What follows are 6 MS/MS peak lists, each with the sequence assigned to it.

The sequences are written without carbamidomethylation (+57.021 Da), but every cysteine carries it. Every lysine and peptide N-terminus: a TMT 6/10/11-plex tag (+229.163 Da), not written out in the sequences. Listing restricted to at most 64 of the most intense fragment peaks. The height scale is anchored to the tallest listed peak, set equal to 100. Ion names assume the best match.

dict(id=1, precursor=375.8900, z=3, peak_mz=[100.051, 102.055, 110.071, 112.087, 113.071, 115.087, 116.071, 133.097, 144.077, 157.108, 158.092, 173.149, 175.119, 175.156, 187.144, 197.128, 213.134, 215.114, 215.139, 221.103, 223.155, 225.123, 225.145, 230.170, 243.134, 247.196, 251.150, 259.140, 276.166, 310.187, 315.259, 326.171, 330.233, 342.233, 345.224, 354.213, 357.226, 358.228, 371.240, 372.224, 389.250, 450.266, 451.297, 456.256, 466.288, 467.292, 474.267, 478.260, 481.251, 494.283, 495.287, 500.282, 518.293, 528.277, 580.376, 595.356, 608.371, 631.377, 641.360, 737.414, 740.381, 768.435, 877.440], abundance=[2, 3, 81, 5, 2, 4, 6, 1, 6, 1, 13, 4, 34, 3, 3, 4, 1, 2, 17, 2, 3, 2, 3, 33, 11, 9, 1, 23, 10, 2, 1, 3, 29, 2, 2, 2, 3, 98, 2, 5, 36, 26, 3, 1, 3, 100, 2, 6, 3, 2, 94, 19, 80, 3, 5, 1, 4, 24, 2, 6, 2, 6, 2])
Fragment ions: 175.119 is y1 +R | 276.166 is y2 +T | 389.250 is y3 +L | 518.293 is y4 +E | 631.377 is y5 +I | 768.435 is y6 +H | 358.228 is b1 +Q | 495.287 is b2 +H | 608.371 is b3 +I | 737.414 is b4 +E | 157.108 is y1-H2O | 158.092 is y1-NH3 | 259.140 is y2-NH3 | 371.240 is y3-H2O | 372.224 is y3-NH3 | 500.282 is y4-H2O | 478.260 is b2-NH3 | 330.233 is a1 | 467.292 is a2 | 580.376 is a3 | 187.144 is int LT-CO | 197.128 is int LT-H2O | 215.139 is int LT | 223.155 is int HI-CO | 225.123 is int IE-H2O | 243.134 is int IE | 251.150 is int HI | 102.055 is immonium E | 110.071 is immonium H | 112.087 is immonium R-NH3 | 230.170 is whole tag
Suggested sequence: QHIELTR 99%
Mass error: -2.1 ppm | Protein: Tryptophan--tRNA ligase (trpS, P67592) | Observed mass: 1124.648 Da

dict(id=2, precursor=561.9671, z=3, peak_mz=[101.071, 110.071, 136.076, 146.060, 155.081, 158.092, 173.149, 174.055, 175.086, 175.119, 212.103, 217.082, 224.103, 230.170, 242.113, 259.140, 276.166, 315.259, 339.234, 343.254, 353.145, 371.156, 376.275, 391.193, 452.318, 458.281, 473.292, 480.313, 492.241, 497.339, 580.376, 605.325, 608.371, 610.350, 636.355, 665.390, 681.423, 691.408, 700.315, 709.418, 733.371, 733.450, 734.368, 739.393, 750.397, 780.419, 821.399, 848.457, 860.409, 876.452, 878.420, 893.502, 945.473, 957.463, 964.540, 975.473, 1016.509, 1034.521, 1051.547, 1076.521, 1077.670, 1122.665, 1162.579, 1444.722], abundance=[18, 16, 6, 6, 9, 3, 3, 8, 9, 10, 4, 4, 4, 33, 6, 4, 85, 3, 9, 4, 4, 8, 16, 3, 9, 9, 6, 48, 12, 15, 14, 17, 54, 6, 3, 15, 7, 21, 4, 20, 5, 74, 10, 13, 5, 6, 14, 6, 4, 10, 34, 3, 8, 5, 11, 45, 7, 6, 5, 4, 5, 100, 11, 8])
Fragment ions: 175.119 is y1 +R | 276.166 is y2 +T | 391.193 is y3 +D | 492.241 is y4 +T | 605.325 is y5 +I | 734.368 is y6 +E | 821.399 is y7 +S | 878.420 is y8 +G | 975.473 is y9 +P | 1076.521 is y10 +T | 480.313 is b2 +HI | 608.371 is b3 +Q | 709.418 is b4 +T | 158.092 is y1-NH3 | 259.140 is y2-NH3 | 860.409 is y8-H2O | 957.463 is y9-H2O | 691.408 is b4-H2O | 339.234 is a1 | 452.318 is a2 | 580.376 is a3 | 681.423 is a4 | 155.081 is int PG | 217.082 is int SE | 224.103 is int PGS-H2O | 242.113 is int PGS | 371.156 is int PGSE | 101.071 is immonium Q | 110.071 is immonium H | 230.170 is whole tag
Suggested sequence: HIQTPGSEITDTR 99%
Mass error: +0.2 ppm | Observed mass: 1682.879 Da

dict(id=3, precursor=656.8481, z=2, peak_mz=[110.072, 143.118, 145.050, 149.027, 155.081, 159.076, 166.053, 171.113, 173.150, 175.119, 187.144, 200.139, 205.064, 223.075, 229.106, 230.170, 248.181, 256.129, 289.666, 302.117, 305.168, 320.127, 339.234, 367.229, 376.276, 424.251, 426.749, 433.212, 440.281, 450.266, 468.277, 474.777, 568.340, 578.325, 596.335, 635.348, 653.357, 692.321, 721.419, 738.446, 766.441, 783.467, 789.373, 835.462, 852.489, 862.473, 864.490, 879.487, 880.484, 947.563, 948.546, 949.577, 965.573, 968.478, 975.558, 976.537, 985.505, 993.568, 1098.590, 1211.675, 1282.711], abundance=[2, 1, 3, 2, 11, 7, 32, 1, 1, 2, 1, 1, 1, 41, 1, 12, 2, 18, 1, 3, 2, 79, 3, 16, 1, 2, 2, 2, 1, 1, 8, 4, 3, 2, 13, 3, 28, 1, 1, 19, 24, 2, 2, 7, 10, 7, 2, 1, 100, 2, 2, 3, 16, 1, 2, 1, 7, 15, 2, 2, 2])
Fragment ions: 166.053 is y1 +M(+15.99) | 223.075 is y2 +G | 320.127 is y3 +P | 433.212 is y4 +I | 367.229 is b1 +H | 468.277 is b2 +T | 596.335 is b3 +Q | 653.357 is b4 +G | 766.441 is b5 +L | 880.484 is b6 +N | 993.568 is b7 +I | 159.076 is y2-CH4SO | 205.064 is y2-H2O | 256.129 is y3-CH4SO | 302.117 is y3-H2O | 450.266 is b2-H2O | 578.325 is b3-H2O | 635.348 is b4-H2O | 862.473 is b6-H2O | 975.558 is b7-H2O | 976.537 is b7-NH3 | 339.234 is a1 | 440.281 is a2 | 568.340 is a3 | 738.446 is a5 | 852.489 is a6 | 965.573 is a7 | 143.118 is int GL-CO | 155.081 is int PG | 171.113 is int GL | 110.072 is immonium H | 230.170 is whole tag
Suggested sequence: HTQGLNIPGM(+15.99) 99%
Mass error: +0.6 ppm | Protein: Nucleoid-associated protein SAV0479 (SAV0479, P67262) | Observed mass: 1311.682 Da

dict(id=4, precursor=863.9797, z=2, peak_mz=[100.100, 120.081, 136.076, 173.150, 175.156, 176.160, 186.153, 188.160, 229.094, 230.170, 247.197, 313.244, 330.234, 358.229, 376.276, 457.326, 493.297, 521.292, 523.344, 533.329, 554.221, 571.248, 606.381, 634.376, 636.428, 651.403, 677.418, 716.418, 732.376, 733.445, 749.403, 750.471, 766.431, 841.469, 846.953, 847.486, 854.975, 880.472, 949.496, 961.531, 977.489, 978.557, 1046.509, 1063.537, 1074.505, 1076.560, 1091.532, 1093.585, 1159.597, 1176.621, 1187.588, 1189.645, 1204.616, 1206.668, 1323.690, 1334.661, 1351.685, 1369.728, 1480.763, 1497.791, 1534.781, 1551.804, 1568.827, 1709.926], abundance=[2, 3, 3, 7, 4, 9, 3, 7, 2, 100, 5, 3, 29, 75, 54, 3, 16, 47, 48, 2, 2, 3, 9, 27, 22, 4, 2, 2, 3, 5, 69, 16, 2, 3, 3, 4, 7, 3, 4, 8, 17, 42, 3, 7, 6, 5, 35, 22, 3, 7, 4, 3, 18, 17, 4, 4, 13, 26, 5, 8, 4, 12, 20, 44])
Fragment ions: 376.276 is y1 +K | 523.344 is y2 +F | 636.428 is y3 +L | 750.471 is y4 +N | 978.557 is y6 +NN | 1093.585 is y7 +D | 1206.668 is y8 +L | 1369.728 is y9 +Y | 358.229 is b1 +Q | 521.292 is b2 +Y | 634.376 is b3 +L | 749.403 is b4 +D | 977.489 is b6 +NN | 1091.532 is b7 +N | 1204.616 is b8 +L | 1351.685 is b9 +F | 733.445 is y4-NH3 | 847.486 is y5-NH3 | 961.531 is y6-NH3 | 1076.560 is y7-NH3 | 1189.645 is y8-NH3 | 732.376 is b4-NH3 | 1074.505 is b7-NH3 | 1187.588 is b8-NH3 | 1334.661 is b9-NH3 | 330.234 is a1 | 493.297 is a2 | 606.381 is a3 | 949.496 is a6 | 1063.537 is a7 | 1176.621 is a8 | 1323.690 is a9 | 854.975 is p-H2O++ | 229.094 is int NN | 120.081 is immonium F | 136.076 is immonium Y | 230.170 is whole tag
Suggested sequence: QYLDNNNLFK 99%
Mass error: -0.4 ppm | Observed mass: 1725.945 Da

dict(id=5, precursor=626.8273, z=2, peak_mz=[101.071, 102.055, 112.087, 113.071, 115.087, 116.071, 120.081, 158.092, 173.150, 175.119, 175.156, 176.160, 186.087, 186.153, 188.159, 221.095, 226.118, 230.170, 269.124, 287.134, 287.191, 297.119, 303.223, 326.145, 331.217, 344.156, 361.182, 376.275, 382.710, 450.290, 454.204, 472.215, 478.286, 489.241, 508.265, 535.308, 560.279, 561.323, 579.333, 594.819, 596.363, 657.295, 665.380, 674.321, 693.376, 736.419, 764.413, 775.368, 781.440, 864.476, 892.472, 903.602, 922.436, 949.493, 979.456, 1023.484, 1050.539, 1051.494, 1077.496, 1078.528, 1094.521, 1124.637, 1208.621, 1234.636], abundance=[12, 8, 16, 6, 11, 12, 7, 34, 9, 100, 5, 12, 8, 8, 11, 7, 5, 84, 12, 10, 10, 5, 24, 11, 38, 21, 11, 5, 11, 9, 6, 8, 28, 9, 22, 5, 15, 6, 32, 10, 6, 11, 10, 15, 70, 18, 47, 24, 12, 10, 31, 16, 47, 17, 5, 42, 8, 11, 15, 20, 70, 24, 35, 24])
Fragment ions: 175.119 is y1 +R | 361.182 is y3 +GE | 489.241 is y4 +Q | 560.279 is y5 +A | 674.321 is y6 +N | 775.368 is y7 +T | 922.436 is y8 +F | 331.217 is b1 +T | 478.286 is b2 +F | 579.333 is b3 +T | 693.376 is b4 +N | 764.413 is b5 +A | 892.472 is b6 +Q | 949.493 is b7 +G | 1078.528 is b8 +E | 158.092 is y1-NH3 | 287.134 is y2-NH3 | 344.156 is y3-NH3 | 472.215 is y4-NH3 | 657.295 is y6-NH3 | 561.323 is b3-H2O | 303.223 is a1 | 450.290 is a2 | 665.380 is a4 | 736.419 is a5 | 864.476 is a6 | 1050.539 is a8 | 186.087 is int NA | 101.071 is immonium Q | 102.055 is immonium E | 112.087 is immonium R-NH3 | 120.081 is immonium F | 230.170 is whole tag
Suggested sequence: TFTNAQGER 99%
Mass error: -0.8 ppm | Observed mass: 1251.640 Da

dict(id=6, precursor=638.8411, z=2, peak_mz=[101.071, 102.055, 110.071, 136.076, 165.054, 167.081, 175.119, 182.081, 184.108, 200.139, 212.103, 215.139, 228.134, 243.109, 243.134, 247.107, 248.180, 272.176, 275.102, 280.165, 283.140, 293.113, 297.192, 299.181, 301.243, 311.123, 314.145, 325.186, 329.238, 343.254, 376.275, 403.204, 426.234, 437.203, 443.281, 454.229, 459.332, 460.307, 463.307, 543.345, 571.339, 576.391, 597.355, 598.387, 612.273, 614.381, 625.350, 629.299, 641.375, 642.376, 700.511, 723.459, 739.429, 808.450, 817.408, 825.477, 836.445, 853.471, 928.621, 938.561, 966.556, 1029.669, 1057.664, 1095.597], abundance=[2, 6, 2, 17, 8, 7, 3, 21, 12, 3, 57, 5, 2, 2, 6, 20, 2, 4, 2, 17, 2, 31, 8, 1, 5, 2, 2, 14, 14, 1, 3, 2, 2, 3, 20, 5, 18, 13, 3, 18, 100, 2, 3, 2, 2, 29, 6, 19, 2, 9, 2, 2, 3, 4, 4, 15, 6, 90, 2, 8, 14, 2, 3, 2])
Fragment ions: 182.081 is y1 +Y | 311.123 is y2 +E | 329.238 is b1 +V | 443.281 is b2 +N | 571.339 is b3 +Q | 642.376 is b4 +A | 739.429 is b5 +P | 853.471 is b6 +N | 966.556 is b7 +I | 1095.597 is b8 +E | 293.113 is y2-H2O | 625.350 is b4-NH3 | 836.445 is b6-NH3 | 301.243 is a1 | 543.345 is a3 | 614.381 is a4 | 825.477 is a6 | 938.561 is a7 | 184.108 is int PN-CO | 200.139 is int NI-CO | 212.103 is int PN | 215.139 is int IE-CO | 228.134 is int NI | 243.109 is int NQ | 243.134 is int IE | 283.140 is int APN | 314.145 is int NQA | 325.186 is int PNI | 454.229 is int PNIE | 101.071 is immonium Q | 102.055 is immonium E | 136.076 is immonium Y
Suggested sequence: VNQAPNIEY 99%
Mass error: +1.1 ppm | Protein: Uncharacterized protein SAV2627.1 (SAV2627.1, P60875) | Observed mass: 1275.668 Da

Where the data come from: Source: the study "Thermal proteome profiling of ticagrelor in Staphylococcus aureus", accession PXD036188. Sample organism: Staphylococcus aureus. Protein digestion was performed with trypsin. Instrument: Q Exactive.